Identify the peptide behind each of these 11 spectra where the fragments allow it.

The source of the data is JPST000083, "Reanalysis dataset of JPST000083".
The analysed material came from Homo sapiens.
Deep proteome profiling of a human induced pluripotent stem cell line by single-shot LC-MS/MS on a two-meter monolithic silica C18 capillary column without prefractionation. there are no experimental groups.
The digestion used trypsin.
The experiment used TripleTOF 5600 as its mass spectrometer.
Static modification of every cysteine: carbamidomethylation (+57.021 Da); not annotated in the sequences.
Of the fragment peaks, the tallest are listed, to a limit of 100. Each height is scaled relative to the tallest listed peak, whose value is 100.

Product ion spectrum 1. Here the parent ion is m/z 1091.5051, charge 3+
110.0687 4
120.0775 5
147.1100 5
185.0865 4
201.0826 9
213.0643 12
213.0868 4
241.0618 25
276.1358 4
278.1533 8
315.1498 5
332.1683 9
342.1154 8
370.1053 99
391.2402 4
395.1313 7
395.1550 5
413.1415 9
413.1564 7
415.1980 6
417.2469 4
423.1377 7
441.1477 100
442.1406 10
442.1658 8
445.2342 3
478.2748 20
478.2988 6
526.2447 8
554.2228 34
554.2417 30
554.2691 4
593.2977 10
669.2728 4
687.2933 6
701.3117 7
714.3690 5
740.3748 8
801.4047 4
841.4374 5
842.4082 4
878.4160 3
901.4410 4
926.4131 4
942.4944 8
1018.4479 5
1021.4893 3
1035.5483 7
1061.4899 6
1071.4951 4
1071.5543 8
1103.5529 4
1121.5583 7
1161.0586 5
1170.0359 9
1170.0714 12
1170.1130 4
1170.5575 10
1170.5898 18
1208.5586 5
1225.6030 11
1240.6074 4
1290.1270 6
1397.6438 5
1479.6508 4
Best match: GAWESDAGPSDLRHCFYRGQVNSQEDYK, 45%; or something unlisted, 55%
Identified fragments:
554.2417: y4
147.1100: y1
315.1498: b3
110.0687: H immonium
1479.6508: b14

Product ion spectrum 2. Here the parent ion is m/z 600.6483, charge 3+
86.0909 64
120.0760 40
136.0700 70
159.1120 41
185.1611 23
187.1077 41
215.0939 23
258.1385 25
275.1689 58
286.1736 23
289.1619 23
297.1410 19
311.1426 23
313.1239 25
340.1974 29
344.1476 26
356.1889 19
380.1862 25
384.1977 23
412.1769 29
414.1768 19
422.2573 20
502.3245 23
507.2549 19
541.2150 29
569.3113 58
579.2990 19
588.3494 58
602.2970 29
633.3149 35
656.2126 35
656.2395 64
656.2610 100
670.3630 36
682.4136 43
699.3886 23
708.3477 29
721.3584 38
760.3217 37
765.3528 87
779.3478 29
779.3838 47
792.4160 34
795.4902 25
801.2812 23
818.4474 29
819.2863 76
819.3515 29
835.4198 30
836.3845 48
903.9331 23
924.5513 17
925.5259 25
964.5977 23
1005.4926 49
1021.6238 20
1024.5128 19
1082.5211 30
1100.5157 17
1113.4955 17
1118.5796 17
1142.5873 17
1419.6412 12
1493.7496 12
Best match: unknown

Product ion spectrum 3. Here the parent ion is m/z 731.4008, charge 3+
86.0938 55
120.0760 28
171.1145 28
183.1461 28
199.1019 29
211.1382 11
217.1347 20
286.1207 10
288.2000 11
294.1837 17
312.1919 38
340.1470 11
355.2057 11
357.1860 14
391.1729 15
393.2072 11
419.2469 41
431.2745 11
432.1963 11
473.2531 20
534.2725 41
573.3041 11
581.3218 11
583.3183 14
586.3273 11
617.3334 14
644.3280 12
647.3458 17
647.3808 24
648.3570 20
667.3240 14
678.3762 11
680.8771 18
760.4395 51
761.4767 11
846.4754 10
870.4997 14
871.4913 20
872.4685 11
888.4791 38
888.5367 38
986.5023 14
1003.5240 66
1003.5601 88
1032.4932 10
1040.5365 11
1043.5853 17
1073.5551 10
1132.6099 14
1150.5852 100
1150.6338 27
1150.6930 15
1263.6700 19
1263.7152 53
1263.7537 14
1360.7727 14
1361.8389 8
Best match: not identified

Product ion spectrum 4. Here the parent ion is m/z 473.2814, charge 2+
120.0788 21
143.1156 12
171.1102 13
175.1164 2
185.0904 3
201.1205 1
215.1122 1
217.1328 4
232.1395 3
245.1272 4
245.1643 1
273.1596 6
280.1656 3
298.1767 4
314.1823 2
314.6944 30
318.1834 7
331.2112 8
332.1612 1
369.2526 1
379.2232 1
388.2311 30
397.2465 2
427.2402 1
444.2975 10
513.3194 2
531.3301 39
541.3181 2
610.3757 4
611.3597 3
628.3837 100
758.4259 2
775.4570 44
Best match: unknown

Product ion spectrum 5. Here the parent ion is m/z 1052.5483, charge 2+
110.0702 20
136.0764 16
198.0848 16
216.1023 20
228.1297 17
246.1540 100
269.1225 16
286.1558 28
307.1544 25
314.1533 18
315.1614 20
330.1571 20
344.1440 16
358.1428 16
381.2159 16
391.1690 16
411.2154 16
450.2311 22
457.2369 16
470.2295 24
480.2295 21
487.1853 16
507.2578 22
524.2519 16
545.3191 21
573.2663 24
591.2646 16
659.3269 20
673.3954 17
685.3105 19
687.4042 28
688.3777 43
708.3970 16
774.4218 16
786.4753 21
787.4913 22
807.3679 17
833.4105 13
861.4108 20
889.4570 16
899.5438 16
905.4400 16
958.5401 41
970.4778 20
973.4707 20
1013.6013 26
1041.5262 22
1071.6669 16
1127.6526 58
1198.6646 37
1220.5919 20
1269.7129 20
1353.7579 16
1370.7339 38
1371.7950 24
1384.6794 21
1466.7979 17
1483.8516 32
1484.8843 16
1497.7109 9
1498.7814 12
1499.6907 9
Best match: no reliable match

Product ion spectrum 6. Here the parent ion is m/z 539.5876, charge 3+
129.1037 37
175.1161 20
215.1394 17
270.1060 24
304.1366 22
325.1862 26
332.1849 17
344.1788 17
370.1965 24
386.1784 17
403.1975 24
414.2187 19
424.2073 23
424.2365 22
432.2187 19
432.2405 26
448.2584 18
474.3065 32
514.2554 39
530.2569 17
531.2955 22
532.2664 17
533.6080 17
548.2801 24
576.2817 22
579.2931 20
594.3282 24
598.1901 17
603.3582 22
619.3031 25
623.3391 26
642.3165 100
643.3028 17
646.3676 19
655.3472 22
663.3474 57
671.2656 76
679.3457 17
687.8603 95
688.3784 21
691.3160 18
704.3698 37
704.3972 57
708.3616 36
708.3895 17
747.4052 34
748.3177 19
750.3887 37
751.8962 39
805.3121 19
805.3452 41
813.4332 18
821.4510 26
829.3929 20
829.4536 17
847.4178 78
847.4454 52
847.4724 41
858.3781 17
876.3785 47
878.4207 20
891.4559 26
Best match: no reliable match

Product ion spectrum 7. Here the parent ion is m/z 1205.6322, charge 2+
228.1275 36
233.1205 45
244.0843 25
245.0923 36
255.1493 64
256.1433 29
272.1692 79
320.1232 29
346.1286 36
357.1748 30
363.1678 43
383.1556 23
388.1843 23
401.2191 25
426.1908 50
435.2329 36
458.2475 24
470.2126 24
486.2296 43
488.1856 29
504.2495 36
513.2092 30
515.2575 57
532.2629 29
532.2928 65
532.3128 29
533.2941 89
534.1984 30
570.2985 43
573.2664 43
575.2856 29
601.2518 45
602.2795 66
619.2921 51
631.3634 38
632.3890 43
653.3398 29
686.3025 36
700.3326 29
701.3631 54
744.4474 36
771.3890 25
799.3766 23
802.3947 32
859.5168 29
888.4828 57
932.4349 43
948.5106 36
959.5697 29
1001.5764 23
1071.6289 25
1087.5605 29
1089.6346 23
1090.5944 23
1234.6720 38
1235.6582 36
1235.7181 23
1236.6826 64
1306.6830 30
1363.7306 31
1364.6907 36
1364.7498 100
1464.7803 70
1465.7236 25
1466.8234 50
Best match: unidentified

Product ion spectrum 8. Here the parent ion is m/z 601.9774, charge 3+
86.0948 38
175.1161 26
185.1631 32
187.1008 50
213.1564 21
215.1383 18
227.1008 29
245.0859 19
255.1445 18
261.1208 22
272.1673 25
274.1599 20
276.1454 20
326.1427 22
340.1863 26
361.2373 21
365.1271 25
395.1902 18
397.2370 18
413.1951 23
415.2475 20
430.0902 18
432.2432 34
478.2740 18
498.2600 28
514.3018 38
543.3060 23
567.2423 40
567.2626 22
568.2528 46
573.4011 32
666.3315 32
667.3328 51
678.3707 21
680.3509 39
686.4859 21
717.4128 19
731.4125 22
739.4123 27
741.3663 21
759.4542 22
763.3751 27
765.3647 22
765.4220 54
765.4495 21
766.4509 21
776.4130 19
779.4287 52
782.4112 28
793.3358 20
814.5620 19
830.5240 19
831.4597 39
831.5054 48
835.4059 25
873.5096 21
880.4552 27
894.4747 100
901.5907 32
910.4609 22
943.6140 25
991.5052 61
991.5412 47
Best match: ELHSVASGIMLVGDGYR, 50%; or something unlisted, 50%
Identified fragments:
894.4747: b9
567.2423: y5
86.0948: L/I immonium
666.3315: y6
763.3751: b8-18
175.1161: y1
910.4609: y8
215.1383: a2

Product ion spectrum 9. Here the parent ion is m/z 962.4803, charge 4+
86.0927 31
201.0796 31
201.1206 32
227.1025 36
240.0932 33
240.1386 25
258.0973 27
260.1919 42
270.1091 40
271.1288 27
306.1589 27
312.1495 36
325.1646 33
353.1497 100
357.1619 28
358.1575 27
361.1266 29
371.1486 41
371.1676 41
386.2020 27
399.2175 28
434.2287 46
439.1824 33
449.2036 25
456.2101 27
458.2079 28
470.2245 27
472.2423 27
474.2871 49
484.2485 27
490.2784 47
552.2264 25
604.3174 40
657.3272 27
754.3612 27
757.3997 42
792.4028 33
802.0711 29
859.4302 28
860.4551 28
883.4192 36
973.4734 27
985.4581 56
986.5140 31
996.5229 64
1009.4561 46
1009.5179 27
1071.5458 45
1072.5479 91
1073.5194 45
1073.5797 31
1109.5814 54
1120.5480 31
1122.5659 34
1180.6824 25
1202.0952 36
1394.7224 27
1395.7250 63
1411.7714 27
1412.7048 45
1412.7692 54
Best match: no peptide assigned

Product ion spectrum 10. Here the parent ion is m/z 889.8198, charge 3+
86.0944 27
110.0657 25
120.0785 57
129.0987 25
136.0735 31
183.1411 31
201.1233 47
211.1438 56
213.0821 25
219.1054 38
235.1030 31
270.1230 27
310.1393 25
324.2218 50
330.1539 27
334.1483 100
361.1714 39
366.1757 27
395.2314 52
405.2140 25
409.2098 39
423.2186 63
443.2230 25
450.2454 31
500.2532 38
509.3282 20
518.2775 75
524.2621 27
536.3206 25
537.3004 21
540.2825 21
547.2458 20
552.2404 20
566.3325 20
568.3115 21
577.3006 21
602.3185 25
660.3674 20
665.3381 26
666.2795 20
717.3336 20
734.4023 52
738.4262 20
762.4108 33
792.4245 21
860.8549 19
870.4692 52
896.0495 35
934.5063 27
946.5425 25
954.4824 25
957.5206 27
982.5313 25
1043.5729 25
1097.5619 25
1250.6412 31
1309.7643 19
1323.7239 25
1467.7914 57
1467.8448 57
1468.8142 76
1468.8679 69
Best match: AFFADLPDPLIPYSLHPELLEAAK, 60%; or something unlisted, 40%
Identified fragments:
120.0785: F immonium
1467.7914: y13
734.4023: y13^2
201.1233: y2-17
136.0735: Y immonium
86.0944: L/I immonium
366.1757: b3
665.3381: b6
552.2404: b5

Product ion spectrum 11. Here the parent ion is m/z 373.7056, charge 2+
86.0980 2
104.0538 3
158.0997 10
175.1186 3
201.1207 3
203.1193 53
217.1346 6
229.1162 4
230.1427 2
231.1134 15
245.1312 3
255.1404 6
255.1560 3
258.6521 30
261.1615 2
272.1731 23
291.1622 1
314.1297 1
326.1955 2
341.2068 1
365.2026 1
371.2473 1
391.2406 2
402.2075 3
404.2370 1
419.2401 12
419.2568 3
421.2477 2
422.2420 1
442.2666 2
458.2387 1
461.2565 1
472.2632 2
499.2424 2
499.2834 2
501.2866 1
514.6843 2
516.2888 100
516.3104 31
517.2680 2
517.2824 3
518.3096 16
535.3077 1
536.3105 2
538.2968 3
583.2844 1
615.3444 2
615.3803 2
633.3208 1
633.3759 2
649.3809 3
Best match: unknown